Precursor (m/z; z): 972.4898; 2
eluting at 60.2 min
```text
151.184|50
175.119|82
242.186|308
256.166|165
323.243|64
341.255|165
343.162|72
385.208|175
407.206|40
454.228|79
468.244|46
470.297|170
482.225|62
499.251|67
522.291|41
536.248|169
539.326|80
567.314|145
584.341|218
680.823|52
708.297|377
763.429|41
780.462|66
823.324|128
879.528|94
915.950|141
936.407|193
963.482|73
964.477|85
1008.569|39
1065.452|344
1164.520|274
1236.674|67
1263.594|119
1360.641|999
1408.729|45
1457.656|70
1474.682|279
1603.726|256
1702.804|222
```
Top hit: IKVENPVVELDGDEMTR
Confidence: very strong
Alternatives: n/a
Molecular formula: C82H138N22O30S | Precursor error: -1.0 ppm | Bond coverage: 14 of 16 | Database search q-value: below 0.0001 | Organism: Paracoccus denitrificans | Measured neutral mass: 1942.965 Da
Annotation: 175.12 is y(1) | 242.19 is b(2) | 323.24 is b(3)-H2O | 341.26 is b(3) | 343.16 is int. VEN | 407.21 is y(3) | 470.30 is b(4) | 536.25 is y(4) | 567.31 is b(5)-NH3 | 584.34 is b(5) | 680.82 is y(12)²⁺ | 708.30 is y(6) | 763.43 is b(7)-NH3 | 780.46 is b(7) | 823.32 is y(7) | 879.53 is b(8) | 915.95 is y(16)²⁺ | 936.41 is y(8) | 963.48 is precursor-H2O²⁺ | 1008.57 is b(9) | 1065.45 is y(9) | 1164.52 is y(10) | 1236.67 is b(11) | 1263.59 is y(11) | 1360.64 is y(12) | 1408.73 is b(13) | 1457.66 is y(13)-NH3 | 1474.68 is y(13) | 1603.73 is y(14) | 1702.80 is y(15)

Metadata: Species of origin: Paracoccus denitrificans SD1. The digest was prepared with trypsin. The instrument in this experiment was Orbitrap Exploris 480; ions were fragmented by HCD.